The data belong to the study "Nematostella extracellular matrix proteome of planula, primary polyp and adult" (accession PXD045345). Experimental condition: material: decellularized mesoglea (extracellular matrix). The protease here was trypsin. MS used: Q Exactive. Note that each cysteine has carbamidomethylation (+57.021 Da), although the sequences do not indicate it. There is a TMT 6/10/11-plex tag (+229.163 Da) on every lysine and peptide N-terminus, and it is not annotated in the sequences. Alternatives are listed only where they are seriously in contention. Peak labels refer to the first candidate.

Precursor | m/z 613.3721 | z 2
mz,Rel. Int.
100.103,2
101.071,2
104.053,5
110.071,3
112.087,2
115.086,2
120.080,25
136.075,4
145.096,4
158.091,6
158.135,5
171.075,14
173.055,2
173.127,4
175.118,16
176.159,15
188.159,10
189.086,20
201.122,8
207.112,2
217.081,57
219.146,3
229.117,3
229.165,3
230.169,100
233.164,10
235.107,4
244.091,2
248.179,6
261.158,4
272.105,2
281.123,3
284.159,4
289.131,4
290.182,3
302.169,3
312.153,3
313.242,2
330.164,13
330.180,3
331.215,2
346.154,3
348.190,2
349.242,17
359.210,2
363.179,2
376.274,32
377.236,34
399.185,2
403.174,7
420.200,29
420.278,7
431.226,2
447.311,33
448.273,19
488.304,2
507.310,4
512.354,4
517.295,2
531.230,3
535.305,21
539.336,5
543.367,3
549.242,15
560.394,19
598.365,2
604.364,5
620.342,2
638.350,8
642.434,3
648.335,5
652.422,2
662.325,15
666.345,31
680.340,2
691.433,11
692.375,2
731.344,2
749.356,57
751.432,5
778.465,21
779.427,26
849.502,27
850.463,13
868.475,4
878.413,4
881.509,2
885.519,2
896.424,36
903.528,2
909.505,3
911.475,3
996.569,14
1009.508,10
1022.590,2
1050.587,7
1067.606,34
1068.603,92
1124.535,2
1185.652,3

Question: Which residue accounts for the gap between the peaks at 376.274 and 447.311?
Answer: For a gap of 71.037, the match is alanine (A), with residue mass 71.037.

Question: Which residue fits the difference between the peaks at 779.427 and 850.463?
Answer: The gap equals 71.036 and corresponds to alanine (A), which has a residue mass of 71.037.

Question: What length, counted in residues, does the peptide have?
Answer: The peptide is 7 residues long.

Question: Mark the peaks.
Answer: immonium M = 104.053 | immonium F = 120.080 | cleaved tag = 230.169 | a1 = 349.242 | y1 = 376.274 | b1 = 377.236 | a2 = 420.278 | y2 = 447.311 | b2 = 448.273 | a3 = 507.310 | b3-H2O = 517.295 | b3 = 535.305 | y3-NH3 = 543.367 | y3 = 560.394 | precursor-H2O++ = 604.364 | a4 = 638.350 | b4-H2O = 648.335 | b4 = 666.345 | y4 = 691.433 | a5 = 751.432 | y5 = 778.465 | b5 = 779.427 | y6 = 849.502 | b6 = 850.463

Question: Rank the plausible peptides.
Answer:
  FASMIAK - 0.99

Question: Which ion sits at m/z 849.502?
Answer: m/z 849.502 is due to y6, that is, the last 6 residues (ASMIAK), charge 1+.